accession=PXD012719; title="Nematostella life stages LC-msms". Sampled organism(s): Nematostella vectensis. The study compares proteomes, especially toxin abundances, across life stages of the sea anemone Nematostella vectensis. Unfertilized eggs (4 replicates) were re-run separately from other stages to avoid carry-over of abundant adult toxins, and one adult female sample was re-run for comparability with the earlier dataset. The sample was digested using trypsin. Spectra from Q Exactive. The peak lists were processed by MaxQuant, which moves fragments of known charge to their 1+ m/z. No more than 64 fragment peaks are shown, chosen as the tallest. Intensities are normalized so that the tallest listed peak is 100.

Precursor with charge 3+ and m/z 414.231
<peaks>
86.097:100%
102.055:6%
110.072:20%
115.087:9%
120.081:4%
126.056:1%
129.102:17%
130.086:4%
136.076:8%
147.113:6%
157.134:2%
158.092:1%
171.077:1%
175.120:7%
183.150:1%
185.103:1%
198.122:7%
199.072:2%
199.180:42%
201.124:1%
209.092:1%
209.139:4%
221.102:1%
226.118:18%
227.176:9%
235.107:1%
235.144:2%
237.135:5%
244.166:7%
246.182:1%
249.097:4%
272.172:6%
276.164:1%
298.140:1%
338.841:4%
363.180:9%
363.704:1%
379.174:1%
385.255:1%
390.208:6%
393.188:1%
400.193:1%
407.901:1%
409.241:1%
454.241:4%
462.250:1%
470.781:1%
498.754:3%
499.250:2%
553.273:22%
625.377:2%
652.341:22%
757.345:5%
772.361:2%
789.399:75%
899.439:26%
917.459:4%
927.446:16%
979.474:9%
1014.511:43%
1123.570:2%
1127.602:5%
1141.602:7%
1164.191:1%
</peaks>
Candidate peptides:
1. ILPQHVYNTR | 99%
Modifications: none
Monoisotopic mass: 1239.6724 Da
Intensity explained: 77%
From protein: Uncharacterized protein (NEMVEDRAFT_v1g168575, A7SBA3)
Position in protein: 266-275
Residues the ladder does not order: none
Assignments: 175.12: y1 +R, 276.16: y2 +T, 390.21: y3 +N, 553.27: y4 +Y, 652.34: y5 +V, 789.40: y6 +H, 917.46: y7 +Q, 1014.51: y8 +P, 338.84: y8+++, 1127.60: y9 +L, 227.18: b2 +IL, 158.09: y1-NH3, 899.44: y7-H2O, 498.75: y8-H2O++, 499.25: y8-NH3++, 199.18: a2, 198.12: int(PQ-CO), 209.14: int(HV-CO), 226.12: int(PQ), 237.14: int(HV), 363.18: int(PQH), 86.10: immonium L/I, 110.07: immonium H, 136.08: immonium Y